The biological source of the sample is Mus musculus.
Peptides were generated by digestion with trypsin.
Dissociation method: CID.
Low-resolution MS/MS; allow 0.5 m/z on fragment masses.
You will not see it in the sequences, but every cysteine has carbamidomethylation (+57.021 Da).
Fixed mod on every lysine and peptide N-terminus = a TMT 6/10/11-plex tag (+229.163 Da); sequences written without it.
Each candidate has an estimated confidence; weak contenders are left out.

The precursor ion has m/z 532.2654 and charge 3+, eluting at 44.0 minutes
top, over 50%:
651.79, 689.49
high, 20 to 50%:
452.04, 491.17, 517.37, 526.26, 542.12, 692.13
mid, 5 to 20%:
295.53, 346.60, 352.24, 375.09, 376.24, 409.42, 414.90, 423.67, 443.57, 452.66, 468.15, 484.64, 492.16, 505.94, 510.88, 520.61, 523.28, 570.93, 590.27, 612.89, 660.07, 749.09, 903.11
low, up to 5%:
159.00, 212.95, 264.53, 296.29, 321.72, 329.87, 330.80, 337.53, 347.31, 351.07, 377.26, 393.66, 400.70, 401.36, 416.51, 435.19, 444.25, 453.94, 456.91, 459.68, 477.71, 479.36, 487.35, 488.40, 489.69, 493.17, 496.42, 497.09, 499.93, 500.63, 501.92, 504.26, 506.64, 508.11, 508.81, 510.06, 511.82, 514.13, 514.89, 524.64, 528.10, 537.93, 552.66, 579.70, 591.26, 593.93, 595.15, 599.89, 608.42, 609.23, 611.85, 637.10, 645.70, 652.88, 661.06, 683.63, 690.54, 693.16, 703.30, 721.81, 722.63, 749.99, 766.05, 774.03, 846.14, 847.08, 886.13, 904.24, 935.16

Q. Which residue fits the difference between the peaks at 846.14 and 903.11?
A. Between the peaks lies a gap of 56.97, matching glycine (G), for which the residue mass is 57.02.

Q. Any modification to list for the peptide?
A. Modifications to report: none.

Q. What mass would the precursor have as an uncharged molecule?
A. (m/z − 1.00728) × 3 = 1593.774 Da.

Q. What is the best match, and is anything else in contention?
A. SQTNWGPGESFR (very high, 99%)

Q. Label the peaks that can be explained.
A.
* 537.93 = y4
* 692.13 = y6
* 346.60 = y6^2+
* 749.09 = y7
* 375.09 = y7^2+
* 935.16 = y8
* 468.15 = y8^2+
* 660.07 = b4
* 846.14 = b5
* 423.67 = b5^2+
* 903.11 = b6
* 452.04 = b6^2+
* 528.10 = b3-H2O
* 443.57 = b6-H2O^2+ or b6-NH3^2+
* 526.26 = precursor-H2O^3+
* 661.06 = b4 iso1
* 693.16 = y6 iso1
* 749.99 = y7 iso1
* 847.08 = b5 iso1
* 904.24 = b6 iso1

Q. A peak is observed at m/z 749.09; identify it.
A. That's y7 at m/z 749.09, in other words the last 7 residues (GPGESFR), charge 1+.